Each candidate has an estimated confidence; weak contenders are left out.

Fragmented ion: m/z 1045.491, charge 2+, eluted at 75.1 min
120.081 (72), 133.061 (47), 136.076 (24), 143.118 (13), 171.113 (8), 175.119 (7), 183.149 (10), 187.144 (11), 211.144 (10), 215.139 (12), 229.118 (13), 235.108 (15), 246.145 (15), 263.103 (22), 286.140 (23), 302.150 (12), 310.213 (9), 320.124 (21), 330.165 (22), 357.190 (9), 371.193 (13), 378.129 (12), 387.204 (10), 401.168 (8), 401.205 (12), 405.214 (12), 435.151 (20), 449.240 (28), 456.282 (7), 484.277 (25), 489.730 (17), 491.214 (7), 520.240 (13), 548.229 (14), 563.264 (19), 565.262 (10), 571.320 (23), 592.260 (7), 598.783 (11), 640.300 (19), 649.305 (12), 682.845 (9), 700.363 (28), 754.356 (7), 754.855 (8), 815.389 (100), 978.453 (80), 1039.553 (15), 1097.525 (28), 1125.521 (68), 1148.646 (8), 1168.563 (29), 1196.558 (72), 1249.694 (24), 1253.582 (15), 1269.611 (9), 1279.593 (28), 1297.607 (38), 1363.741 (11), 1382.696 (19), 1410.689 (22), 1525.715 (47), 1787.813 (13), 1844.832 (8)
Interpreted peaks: F immonium at 120.08; y1 at 133.06; Y immonium at 136.08; int(GL-28) at 143.12; int(GL) at 171.11; int(TI-28) at 187.14; int(TI) at 215.14; y2-17 at 229.12; int(DF-28) at 235.11; y2 at 246.15; int(DF) at 263.10; y3-17 at 286.14; int(FDG) at 320.12; int(TLD) at 330.17; b3 at 357.19; int(DFD) at 378.13; y4-17 at 401.17; int(ATLD) at 401.21; int(DFDG) at 435.15; int(LDFD) at 491.21; y5-17 at 548.23; b9^2 at 563.26; y5 at 565.26; b5 at 571.32; b10^2 at 598.78; b11-18^2 at 640.30; b11^2 at 649.31; b6 at 700.36; b13-18^2 at 754.36; b13-17^2 at 754.86; b7 at 815.39; b8 at 978.45; a9 at 1097.53; b9 at 1125.52; a10 at 1168.56; b10 at 1196.56; a11 at 1269.61; b11-18 at 1279.59; b11 at 1297.61; a12 at 1382.70; b12 at 1410.69; b13 at 1525.72; b15 at 1787.81; b16 at 1844.83
What it could be: {"RAETIEDYFATLDFDGLN": 0.99}
Observed mass: 2088.967 Da; Residues whose order the peaks leave open: R1-E3, T4-I5, F14-D15

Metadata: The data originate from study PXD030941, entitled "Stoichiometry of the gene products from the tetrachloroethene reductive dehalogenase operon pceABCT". The sample material stems from Dehalobacter restrictus. Proteins were proteolysed with trypsin. Run on Orbitrap Exploris 480, fragmented with HCD.